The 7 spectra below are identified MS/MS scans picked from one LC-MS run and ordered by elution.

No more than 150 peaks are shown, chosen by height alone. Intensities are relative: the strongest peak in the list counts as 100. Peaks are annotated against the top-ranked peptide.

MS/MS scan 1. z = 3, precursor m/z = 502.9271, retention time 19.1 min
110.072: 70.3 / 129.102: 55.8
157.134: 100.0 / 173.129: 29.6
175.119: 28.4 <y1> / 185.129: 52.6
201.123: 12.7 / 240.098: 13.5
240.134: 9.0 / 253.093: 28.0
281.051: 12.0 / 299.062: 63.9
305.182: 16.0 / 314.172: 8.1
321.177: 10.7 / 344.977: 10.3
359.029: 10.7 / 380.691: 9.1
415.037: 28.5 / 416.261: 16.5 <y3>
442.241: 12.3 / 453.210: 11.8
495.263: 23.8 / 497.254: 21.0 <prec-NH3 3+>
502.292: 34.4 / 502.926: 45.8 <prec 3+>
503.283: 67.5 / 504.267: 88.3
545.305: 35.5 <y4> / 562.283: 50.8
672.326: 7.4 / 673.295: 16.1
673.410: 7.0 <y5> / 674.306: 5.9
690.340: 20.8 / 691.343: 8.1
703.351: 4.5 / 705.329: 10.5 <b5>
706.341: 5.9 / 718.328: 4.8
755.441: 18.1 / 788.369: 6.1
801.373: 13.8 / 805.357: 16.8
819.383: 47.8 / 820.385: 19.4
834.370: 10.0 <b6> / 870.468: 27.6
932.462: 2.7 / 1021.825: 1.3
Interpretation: QREYQEKEIQR (prob. 90%)

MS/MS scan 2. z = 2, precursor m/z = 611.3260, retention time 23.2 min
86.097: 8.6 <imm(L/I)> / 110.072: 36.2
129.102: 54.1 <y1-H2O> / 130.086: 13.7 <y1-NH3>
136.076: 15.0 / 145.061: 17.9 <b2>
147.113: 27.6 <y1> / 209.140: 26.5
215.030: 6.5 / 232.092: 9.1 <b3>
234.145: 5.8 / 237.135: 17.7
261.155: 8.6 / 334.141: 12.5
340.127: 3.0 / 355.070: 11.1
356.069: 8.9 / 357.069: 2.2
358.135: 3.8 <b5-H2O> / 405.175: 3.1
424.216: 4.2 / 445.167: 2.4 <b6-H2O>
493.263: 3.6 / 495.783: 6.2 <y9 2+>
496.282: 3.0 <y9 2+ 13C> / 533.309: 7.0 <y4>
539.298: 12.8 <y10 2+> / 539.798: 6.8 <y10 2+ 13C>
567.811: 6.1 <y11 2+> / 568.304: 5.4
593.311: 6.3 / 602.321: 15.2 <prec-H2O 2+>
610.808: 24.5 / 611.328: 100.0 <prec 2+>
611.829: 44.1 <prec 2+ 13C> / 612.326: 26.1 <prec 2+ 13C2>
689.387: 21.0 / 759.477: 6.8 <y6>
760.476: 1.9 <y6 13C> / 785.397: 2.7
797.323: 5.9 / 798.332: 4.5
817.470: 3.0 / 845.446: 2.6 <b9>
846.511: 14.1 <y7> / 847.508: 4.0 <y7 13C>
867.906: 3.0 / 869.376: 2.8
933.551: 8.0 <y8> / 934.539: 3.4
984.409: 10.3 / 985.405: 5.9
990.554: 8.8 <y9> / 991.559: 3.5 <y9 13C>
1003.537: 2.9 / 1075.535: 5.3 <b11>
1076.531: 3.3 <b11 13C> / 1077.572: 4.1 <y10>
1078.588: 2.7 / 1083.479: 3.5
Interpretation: SGSGSSILRTEK (prob. 99%)

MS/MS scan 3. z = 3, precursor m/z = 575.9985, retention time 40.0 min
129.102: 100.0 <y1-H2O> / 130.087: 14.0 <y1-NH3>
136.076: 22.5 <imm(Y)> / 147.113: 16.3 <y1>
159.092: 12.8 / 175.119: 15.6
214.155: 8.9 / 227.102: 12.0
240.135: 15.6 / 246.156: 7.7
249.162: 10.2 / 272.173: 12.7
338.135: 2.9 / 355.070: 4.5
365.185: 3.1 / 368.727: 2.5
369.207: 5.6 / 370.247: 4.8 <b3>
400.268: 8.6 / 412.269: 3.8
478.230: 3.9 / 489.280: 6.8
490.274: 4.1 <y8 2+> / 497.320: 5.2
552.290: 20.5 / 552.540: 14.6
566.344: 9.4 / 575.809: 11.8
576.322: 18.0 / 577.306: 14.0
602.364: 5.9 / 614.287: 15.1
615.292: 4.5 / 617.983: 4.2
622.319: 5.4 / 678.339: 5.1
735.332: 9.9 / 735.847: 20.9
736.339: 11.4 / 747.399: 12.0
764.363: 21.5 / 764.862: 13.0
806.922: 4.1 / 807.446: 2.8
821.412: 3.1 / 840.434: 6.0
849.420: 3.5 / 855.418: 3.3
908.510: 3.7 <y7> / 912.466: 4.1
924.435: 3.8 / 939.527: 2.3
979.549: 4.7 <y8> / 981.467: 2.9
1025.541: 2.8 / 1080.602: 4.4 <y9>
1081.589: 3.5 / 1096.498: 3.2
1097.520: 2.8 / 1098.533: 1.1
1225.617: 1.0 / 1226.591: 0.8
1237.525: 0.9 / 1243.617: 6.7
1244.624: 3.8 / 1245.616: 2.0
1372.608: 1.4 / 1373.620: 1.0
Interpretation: LKQIYTAEEKYVLK (prob. 90%)

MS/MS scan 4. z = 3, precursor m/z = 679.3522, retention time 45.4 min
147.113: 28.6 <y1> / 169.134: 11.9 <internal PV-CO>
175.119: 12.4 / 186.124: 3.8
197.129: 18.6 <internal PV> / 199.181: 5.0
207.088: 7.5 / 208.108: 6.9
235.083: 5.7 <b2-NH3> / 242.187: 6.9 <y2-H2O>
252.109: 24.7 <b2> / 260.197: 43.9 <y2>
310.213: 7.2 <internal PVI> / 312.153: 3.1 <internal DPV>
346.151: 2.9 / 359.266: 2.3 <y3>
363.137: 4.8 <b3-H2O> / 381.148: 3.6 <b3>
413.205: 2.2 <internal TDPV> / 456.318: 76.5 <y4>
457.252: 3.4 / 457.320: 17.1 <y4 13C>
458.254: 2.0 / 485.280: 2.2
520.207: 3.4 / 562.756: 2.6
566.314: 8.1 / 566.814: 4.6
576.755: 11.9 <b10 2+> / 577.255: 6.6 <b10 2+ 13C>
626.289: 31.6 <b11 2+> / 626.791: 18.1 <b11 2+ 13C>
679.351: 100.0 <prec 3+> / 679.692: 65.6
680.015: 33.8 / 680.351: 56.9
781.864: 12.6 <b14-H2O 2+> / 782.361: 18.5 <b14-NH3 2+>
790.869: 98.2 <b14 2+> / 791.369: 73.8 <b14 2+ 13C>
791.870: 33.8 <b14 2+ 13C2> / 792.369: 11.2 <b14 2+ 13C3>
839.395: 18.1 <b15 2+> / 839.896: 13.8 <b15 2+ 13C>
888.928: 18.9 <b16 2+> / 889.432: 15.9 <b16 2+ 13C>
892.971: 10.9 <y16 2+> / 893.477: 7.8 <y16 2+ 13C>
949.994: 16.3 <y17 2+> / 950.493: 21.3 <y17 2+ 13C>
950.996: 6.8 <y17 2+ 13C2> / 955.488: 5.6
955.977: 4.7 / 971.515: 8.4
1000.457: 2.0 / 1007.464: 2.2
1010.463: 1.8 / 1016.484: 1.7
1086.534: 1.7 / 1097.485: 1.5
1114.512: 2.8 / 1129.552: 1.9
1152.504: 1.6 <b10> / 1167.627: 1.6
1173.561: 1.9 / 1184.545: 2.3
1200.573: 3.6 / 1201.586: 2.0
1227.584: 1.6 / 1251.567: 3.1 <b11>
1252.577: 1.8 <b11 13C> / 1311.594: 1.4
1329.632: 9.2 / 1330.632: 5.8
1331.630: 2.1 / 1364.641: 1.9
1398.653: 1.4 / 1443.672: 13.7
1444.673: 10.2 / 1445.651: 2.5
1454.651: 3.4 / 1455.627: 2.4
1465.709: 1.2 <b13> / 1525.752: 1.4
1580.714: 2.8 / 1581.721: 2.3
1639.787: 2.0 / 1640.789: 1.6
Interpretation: HNENDSGRELVITDPVIK (prob. 99%)

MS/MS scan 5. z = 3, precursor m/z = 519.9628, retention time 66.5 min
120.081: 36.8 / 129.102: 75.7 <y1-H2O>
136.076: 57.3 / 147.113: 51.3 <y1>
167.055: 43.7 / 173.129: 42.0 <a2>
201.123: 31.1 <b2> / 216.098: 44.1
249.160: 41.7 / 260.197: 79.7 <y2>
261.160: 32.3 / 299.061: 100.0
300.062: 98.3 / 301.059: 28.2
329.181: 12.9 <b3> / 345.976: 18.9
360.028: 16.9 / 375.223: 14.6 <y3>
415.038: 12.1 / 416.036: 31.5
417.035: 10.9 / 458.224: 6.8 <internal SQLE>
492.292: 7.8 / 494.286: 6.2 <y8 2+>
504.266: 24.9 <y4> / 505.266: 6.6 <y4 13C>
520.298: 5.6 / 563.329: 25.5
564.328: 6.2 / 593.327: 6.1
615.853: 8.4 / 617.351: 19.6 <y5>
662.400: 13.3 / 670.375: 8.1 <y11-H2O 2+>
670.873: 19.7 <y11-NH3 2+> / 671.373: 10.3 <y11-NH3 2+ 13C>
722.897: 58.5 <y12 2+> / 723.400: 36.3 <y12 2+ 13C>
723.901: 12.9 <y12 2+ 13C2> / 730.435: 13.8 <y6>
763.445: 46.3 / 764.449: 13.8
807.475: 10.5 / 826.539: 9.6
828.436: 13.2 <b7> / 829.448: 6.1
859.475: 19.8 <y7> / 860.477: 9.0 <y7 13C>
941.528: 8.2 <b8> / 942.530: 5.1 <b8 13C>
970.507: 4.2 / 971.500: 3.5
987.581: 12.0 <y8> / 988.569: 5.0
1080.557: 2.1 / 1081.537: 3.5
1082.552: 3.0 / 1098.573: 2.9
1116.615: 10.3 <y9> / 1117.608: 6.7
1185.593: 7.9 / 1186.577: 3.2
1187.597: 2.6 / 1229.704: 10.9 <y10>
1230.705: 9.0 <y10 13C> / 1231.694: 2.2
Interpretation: ISQLEKELIEDLK (prob. 99%)

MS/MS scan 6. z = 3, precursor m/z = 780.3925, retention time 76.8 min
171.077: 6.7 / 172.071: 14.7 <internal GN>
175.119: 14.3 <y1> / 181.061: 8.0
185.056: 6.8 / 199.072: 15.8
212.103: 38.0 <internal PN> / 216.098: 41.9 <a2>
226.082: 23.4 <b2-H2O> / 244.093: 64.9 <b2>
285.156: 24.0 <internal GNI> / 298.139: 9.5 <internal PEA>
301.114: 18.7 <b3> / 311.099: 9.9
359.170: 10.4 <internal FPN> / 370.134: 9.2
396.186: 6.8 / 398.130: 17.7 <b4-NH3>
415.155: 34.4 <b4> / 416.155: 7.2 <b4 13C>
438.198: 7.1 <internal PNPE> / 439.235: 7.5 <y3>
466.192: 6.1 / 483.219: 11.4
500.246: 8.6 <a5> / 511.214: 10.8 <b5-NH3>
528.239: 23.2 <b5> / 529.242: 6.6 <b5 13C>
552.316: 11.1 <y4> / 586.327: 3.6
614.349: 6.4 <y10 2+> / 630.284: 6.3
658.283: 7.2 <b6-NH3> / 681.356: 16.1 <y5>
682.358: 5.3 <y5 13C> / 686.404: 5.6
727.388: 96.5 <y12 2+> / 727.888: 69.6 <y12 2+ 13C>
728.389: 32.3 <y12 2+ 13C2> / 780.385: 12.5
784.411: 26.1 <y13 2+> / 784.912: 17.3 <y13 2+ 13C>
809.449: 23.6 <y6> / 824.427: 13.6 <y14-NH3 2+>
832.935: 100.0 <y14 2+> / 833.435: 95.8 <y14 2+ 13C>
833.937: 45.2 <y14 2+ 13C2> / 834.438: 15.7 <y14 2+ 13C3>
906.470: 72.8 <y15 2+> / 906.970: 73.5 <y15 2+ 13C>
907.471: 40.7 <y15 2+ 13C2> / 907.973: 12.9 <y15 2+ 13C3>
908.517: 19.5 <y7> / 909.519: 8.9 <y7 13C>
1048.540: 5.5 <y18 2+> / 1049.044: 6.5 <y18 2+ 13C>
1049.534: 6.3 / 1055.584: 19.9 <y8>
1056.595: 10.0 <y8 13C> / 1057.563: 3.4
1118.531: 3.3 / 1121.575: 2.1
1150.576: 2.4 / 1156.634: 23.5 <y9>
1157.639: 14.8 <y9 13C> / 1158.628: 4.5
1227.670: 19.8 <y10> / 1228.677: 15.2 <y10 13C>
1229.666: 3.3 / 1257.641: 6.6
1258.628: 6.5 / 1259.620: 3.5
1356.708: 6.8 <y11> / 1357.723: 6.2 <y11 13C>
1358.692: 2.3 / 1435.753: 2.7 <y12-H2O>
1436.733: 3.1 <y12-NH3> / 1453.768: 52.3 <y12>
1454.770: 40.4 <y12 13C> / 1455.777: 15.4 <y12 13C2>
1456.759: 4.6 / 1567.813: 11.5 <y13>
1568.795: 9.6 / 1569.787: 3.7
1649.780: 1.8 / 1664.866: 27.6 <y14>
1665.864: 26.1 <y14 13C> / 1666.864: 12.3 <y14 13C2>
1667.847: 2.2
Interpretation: NEGNIFPNPEATFVKEITYR (prob. 99%)

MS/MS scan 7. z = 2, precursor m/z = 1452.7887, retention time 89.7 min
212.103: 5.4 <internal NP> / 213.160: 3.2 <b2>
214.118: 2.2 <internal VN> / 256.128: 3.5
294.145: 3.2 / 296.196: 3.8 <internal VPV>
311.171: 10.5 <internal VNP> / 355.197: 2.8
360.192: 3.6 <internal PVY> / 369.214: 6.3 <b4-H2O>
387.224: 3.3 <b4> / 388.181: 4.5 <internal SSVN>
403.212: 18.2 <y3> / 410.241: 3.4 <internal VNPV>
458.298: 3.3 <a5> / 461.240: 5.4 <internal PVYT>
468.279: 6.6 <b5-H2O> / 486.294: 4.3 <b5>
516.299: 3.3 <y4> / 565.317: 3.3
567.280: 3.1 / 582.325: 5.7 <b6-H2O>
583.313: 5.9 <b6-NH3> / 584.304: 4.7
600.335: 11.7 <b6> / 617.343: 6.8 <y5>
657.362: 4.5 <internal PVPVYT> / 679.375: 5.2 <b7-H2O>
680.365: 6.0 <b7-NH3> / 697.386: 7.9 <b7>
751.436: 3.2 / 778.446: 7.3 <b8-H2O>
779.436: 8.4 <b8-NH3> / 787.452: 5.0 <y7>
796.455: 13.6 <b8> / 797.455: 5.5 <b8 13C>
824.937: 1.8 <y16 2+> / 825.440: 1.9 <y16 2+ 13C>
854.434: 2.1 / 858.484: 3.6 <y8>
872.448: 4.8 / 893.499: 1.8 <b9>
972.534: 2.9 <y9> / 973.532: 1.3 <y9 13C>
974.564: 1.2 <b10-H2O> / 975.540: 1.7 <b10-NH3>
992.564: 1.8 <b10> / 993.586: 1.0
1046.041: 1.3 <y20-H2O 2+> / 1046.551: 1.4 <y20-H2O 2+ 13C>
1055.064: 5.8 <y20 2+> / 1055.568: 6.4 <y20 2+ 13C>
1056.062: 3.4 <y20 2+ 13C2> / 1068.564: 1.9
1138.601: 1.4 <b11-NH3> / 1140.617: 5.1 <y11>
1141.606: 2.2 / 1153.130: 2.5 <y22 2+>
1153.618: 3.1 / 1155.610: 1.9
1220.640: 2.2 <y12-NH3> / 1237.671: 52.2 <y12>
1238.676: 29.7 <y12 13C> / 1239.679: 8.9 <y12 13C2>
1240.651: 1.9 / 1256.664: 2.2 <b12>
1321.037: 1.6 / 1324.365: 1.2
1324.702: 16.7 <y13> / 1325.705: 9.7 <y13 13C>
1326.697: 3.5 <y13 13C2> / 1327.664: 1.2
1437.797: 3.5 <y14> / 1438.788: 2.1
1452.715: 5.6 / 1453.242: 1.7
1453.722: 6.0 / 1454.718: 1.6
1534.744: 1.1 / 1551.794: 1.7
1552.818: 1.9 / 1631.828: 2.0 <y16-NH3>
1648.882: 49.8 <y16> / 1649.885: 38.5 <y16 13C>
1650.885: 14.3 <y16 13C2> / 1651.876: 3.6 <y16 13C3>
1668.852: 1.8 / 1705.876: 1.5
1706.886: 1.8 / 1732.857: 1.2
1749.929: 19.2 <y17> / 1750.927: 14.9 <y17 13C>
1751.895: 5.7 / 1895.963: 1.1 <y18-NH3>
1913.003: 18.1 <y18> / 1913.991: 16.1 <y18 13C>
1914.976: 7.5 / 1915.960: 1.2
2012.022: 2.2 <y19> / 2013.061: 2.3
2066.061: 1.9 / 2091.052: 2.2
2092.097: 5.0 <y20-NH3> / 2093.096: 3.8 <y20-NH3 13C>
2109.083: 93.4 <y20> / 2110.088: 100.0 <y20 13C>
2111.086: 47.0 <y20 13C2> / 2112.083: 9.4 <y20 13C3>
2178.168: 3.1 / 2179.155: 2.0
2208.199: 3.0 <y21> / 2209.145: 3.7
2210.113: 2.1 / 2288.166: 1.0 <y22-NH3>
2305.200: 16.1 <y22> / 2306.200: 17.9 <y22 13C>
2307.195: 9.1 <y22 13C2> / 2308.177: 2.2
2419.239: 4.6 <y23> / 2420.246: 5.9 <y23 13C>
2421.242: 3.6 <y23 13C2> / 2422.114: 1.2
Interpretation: VLSSVNPVPVYTPNLSPPANAGITLPMR (prob. 99%)

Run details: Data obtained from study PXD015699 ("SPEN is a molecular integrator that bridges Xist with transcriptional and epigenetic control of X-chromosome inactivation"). The sample was prepared from Mus musculus. The study asks how the Xist-binding protein SPEN mediates gene silencing during X-chromosome loss of activity in mouse embryos and embryonic stem cells. Proteomics after GFP-trap pull-down from nuclear extracts was used to identify protein partners of SPEN's SPOC domain. Recorded for this sample: material: nuclear extract; extract: GFP-trap immunoprecipitate. The peptides result from digestion with trypsin. Data were collected with HCD fragmentation on Q Exactive HF-X.